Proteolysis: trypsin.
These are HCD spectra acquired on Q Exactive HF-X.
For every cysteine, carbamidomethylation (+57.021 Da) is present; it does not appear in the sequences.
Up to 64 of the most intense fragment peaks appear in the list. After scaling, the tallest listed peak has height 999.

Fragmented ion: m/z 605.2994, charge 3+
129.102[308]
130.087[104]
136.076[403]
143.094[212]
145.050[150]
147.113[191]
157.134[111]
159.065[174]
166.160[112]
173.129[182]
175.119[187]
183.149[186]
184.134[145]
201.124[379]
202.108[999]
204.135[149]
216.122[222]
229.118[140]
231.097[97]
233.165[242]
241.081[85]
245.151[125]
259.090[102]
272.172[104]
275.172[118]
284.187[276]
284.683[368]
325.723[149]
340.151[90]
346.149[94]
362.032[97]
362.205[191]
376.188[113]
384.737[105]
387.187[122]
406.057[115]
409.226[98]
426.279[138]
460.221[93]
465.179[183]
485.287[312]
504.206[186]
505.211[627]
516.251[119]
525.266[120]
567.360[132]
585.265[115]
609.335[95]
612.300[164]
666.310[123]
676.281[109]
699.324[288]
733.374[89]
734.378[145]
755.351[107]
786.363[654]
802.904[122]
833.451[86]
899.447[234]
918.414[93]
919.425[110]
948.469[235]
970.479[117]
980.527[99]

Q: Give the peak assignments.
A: 147.113 -> y1 | 204.135 -> y2 | 275.172 -> y3 | 362.205 -> y4 | 525.266 -> y5 | 612.300 -> y6 | 699.324 -> y7 | 786.363 -> y8 | 899.447 -> y9 | 970.479 -> y10 | 259.090 -> b2 | 129.102 -> y1-H2O | 130.087 -> y1-NH3 | 241.081 -> b2-H2O | 340.151 -> b3-H2O | 755.351 -> b8-H2O | 231.097 -> a2 | 136.076 -> immonium Y

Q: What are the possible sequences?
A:
1. EEVGSTVAAALSSSYSAGK (99%)

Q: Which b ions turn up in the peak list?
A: b2.

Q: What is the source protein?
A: NADH:ubiquinone oxidoreductase complex I (Esi_0013_0187, D8LEE1), residues 503 to 521.